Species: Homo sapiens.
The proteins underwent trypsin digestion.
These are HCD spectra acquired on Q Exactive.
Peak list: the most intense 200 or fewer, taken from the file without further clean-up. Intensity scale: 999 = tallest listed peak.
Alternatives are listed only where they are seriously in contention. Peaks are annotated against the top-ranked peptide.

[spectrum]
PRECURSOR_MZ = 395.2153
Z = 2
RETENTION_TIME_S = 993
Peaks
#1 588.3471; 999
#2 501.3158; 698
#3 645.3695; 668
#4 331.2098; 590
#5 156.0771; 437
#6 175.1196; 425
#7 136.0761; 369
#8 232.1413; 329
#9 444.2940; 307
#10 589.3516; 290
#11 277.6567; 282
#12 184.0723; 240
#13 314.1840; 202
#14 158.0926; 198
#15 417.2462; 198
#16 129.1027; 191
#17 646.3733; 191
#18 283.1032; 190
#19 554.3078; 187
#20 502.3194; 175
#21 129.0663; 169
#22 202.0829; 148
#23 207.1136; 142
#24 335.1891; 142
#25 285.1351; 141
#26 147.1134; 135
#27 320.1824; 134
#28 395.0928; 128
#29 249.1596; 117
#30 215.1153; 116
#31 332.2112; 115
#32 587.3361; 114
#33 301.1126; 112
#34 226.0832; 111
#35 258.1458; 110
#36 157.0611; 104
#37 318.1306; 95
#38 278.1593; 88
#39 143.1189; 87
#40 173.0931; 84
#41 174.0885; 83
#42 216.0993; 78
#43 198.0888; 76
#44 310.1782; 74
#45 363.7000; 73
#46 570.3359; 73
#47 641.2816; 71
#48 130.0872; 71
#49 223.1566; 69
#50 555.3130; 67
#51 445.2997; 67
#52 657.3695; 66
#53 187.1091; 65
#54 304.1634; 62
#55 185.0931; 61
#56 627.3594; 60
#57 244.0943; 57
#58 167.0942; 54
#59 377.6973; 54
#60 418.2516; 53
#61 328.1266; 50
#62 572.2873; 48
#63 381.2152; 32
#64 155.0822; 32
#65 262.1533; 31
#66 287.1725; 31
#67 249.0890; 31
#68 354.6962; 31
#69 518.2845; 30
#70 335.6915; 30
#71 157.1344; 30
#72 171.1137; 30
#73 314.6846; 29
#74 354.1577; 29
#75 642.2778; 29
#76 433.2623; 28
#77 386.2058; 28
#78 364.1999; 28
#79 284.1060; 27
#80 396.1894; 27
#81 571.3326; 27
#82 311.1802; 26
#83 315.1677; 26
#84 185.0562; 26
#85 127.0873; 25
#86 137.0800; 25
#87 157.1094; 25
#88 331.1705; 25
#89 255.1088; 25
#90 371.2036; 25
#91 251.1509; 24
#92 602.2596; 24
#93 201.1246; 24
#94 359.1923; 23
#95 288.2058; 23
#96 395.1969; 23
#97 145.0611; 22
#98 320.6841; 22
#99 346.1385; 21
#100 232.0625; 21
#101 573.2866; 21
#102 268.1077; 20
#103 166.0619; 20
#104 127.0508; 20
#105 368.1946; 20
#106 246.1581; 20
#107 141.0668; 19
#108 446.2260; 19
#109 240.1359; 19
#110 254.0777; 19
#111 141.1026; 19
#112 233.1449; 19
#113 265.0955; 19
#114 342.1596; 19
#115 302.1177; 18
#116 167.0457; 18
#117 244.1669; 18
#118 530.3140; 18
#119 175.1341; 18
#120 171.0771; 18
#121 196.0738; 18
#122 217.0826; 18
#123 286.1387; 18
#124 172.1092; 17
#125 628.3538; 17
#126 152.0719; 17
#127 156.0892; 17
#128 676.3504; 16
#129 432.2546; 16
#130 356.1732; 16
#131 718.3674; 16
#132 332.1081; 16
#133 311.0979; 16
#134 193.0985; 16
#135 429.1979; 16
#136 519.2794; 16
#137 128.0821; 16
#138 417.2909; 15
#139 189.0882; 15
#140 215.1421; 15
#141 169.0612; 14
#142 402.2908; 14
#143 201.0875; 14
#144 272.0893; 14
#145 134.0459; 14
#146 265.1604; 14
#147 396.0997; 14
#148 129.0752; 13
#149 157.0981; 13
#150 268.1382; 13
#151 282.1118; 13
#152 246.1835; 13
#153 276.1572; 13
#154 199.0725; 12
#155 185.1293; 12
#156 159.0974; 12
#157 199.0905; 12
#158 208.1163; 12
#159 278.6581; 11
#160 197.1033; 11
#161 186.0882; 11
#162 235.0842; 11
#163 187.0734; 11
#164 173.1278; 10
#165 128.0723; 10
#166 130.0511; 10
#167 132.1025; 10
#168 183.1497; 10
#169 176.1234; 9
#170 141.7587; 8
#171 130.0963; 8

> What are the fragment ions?
  175.1196 y1
  232.1413 y2
  331.2098 y3
  444.2940 y4
  501.3158 y5
  588.3471 y6
  645.3695 y7
  145.0611 b1
  202.0829 b2
  346.1385 b4
  157.1094 y1-H2O
  158.0926 y1-NH3
  215.1153 y2-NH3
  314.1840 y3-NH3
  570.3359 y6-H2O
  627.3594 y7-H2O
  184.0723 b2-H2O
  328.1266 b4-H2O
  174.0885 a2
  386.2058 parent-H2O 2+
  129.1027 int(VG-CO)
  143.1189 int(GL-CO)
  157.0981 int(VG)
  171.1137 int(GL)
  240.1359 int(SGL-H2O)
  258.1458 int(SGL)
  315.1677 int(GSGL)
  159.0974 y1-NH3 M+1
  176.1234 y1 M+1
  233.1449 y2 M+1
  332.2112 y3 M+1
  445.2997 y4 M+1
  502.3194 y5 M+1
  589.3516 y6 M+1
  646.3733 y7 M+1

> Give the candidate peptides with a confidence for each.
(+57.02)-SGSGLVGR
Estimated confidence: 90%
Close rivals: none